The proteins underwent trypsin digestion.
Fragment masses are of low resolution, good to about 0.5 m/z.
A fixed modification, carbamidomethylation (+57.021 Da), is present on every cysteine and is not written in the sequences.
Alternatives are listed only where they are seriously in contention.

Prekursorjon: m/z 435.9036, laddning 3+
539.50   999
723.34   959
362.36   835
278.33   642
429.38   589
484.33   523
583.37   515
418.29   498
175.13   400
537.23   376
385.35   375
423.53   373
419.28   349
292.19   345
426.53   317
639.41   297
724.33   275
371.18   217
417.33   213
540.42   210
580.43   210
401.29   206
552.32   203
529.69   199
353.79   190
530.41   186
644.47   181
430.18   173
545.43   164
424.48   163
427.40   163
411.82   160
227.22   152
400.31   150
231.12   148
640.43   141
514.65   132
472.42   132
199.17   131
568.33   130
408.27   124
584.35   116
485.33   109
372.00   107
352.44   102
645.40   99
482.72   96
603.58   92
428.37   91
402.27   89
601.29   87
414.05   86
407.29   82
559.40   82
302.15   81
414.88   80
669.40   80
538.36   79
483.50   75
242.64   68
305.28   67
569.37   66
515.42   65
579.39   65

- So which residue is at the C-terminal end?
  Lysine, symbol K.

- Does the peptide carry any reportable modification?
  No, there is none to report.

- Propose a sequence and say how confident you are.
  * IRDVVWNFEK: 0.99

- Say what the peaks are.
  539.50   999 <?>
723.34   959 <y5>
362.36   835 <y5^2>
278.33   642 <?>
429.38   589 <?>
484.33   523 <b4>
583.37   515 <b5>
418.29   498 <?>
175.13   400 <?>
537.23   376 <y4>
385.35   375 <b6^2>
423.53   373 <?>
419.28   349 <?>
292.19   345 <b5^2>
426.53   317 <?>
639.41   297 <?>
724.33   275 <y5+i>
371.18   217 <?>
417.33   213 <?>
540.42   210 <?>
580.43   210 <b9^2>
401.29   206 <?>
552.32   203 <?>
529.69   199 <?>
353.79   190 <?>
530.41   186 <?>
644.47   181 <?>
430.18   173 <?>
545.43   164 <?>
424.48   163 <?>
427.40   163 <?>
411.82   160 <y6^2>
227.22   152 <?>
400.31   150 <?>
231.12   148 <?>
640.43   141 <?>
514.65   132 <?>
472.42   132 <?>
199.17   131 <?>
568.33   130 <?>
408.27   124 <?>
584.35   116 <b5+i>
485.33   109 <b4+i>
372.00   107 <?>
352.44   102 <?>
645.40   99 <?>
482.72   96 <?>
603.58   92 <?>
428.37   91 <?>
402.27   89 <?>
601.29   87 <?>
414.05   86 <?>
407.29   82 <?>
559.40   82 <?>
302.15   81 <?>
414.88   80 <?>
669.40   80 <?>
538.36   79 <y4+i>
483.50   75 <?>
242.64   68 <b4^2>
305.28   67 <?>
569.37   66 <?>
515.42   65 <?>
579.39   65 <?>

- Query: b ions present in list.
  b4, b5, b6 and b9.

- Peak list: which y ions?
  y4, y5 and y6.

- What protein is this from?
  Glutathione peroxidase (A7LAP1), residues 180 to 189 (shared; other genes: 5).